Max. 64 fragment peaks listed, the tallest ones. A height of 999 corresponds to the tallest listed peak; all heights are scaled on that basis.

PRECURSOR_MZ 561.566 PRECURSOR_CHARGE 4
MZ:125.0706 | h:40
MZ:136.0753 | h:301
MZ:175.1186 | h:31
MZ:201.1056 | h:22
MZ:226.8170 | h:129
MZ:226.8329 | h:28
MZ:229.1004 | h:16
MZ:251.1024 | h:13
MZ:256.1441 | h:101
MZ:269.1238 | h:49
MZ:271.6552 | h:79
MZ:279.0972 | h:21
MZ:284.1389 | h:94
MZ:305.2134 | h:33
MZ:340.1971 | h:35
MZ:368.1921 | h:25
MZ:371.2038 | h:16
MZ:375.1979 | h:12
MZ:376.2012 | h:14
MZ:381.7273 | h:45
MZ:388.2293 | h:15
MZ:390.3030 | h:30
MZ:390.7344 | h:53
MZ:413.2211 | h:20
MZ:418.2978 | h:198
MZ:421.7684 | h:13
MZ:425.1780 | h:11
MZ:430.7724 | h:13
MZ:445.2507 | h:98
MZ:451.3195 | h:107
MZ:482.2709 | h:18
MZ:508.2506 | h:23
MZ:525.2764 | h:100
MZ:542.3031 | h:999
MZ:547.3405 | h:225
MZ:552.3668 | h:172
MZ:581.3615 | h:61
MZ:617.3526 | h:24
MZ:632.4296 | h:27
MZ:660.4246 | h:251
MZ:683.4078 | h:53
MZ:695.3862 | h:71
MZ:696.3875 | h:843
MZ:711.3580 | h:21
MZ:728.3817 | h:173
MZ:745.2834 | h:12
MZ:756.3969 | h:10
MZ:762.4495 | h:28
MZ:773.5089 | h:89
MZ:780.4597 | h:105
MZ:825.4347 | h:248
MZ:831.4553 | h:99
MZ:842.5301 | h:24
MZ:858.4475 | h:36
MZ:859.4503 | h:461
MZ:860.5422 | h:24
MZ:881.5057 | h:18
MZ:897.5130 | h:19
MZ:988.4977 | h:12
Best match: [TMTpro]-LEILSTSNAETPMTK[TMTpro]
Estimated probability: 99%
Chemical formula: C85[13C]14H169N19[15N]4O32S; Theoretical neutral mass: 2242.2376 Da; Intensity explained: 25%; Bond coverage: 10 of 14; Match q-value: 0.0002; Species: Bdellovibrio bacteriovorus
Peaks accounted for: b3 660.42, b2 547.34, b1 418.30, y2 552.37, y1 451.32, y4 780.46, b4 773.51, y3 683.41, y4^2+ 390.73, y4-18^2+ 381.73, intact tag 305.21, a1 390.30, y4-18 762.45, a3 632.43, b5-18 842.53, b5 860.54, y5 881.51
Likely co-fragmented peptide: [TMTpro]-LYDYPWPGNVR, 3+, precursor 561.96. Ions: y1 175.12, y3 388.23, y4 445.25, y5 542.30, b2 581.36, b3 696.39, y6 728.38, y7 825.43, b4 859.45, y8 988.50

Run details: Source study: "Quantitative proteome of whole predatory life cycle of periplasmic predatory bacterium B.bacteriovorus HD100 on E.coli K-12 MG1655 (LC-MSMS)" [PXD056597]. This one is from Bdellovibrio bacteriovorus HD100. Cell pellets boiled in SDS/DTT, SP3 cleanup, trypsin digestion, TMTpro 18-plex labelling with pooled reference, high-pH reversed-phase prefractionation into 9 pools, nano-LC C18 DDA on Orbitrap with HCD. Experimental condition: strain: HD100 and K-12 MG1655; material: cell pellet; genotype: wild type; medium: Ca/HEPES buffer. Enzyme: trypsin. The instrument in this experiment was Orbitrap Fusion Lumos.